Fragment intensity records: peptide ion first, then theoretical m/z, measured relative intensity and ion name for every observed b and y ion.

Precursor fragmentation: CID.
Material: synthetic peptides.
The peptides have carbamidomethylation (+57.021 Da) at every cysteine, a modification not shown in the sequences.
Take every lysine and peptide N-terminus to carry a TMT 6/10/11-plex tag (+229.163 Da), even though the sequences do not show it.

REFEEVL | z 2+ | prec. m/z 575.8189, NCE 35
[231.1703,2] = y2+
[386.2713,2] = b1+
[396.2161,18] = b4++
[460.7374,100] = b5++
[510.2716,53] = b6++
[515.3139,3] = b2+
[662.3823,1] = b3+
[791.4249,2] = b4+
[920.4675,9] = b5+
[1019.5359,4] = b6+

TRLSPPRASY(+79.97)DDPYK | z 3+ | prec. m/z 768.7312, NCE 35
[376.2757,7] = y1+
[487.3190,1] = b2+
[519.3245,4] = b7++
[539.3391,1] = y2+
[554.8431,2] = b8++
[598.3591,1] = b9++
[600.4031,1] = b3+
[636.3918,65] = y3+
[687.4351,6] = b4+
[712.3265,2] = y9++
[719.8739,8] = b10++
[751.4188,20] = y4+
[760.8528,4] = y10++
[777.3874,8] = b11++
[809.3792,5] = y11++
[834.9008,100] = b12++
[852.8952,1] = y12++
[909.4373,1] = y13++
[964.9589,1] = b14++

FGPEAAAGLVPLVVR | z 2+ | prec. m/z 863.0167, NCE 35
[274.1874,1] = y2+
[373.2558,2] = y3+
[377.2386,28] = b1+
[434.2601,25] = b2+
[486.3398,1] = y4+
[531.3129,3] = b3+
[583.3926,61] = y5+
[660.3555,55] = b4+
[674.9010,2] = y14++
[682.4610,27] = y6+
[731.3926,35] = b5+
[795.5451,13] = y7+
[802.4297,43] = b6+
[852.5665,36] = y8+
[873.4668,16] = b7+
[923.6036,47] = y9+
[930.4882,34] = b8+
[994.6407,42] = y10+
[1043.5723,55] = b9+
[1065.6779,58] = y11+
[1142.6407,100] = b10+
[1194.7205,4] = y12+
[1291.7732,45] = y13+
[1348.7947,77] = y14+
[1352.7776,6] = b12+
[1451.8459,7] = b13+
[1550.9144,20] = b14+

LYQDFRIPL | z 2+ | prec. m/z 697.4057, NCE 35
[229.1547,3] = y2+
[343.2543,8] = b1+
[498.3398,2] = y4+
[506.3176,6] = b2+
[526.7900,47] = b6++
[583.3320,21] = b7++
[631.8584,2] = b8++
[634.3762,5] = b3+
[645.4083,94] = y5+
[749.4031,100] = b4+
[760.4352,1] = y6+
[888.4938,1] = y7+
[896.4716,2] = b5+
[1051.5571,3] = y8+
[1052.5726,15] = b6+
[1165.6567,3] = b7+